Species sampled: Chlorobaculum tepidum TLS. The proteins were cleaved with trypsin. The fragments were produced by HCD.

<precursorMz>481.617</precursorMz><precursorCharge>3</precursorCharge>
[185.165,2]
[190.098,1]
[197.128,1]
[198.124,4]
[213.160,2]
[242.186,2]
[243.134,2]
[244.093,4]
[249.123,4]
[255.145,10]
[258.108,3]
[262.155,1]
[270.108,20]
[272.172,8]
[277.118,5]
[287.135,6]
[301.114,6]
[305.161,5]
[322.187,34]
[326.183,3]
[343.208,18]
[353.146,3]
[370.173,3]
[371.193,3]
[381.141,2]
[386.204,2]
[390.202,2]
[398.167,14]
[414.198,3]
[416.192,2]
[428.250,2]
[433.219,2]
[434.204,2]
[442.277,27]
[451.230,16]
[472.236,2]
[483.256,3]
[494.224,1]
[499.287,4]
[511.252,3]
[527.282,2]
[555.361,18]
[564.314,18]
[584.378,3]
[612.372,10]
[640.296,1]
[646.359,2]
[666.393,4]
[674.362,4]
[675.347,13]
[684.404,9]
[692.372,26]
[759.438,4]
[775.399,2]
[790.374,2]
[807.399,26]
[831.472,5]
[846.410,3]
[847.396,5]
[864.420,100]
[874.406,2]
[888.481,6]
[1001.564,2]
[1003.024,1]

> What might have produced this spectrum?
LKADAIFELVAPR
ID confidence: 0.99
Alternative assignments: none close

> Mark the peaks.
b2+ 242.186
y2-NH3+ 255.145
int(ADA) 258.108
y2+ 272.172
y3-NH3+ 326.183
y3+ 343.208
int(ADAI) 371.193
int(KADA) 386.204
int(IFE) 390.202
b4+ 428.250
y4+ 442.277
b5+ 499.287
y5+ 555.361
a6+ 584.378
b6+ 612.372
y6-H2O+ 666.393
y6+ 684.404
b7+ 759.438
y7+ 831.472
b8+ 888.481
b9+ 1001.564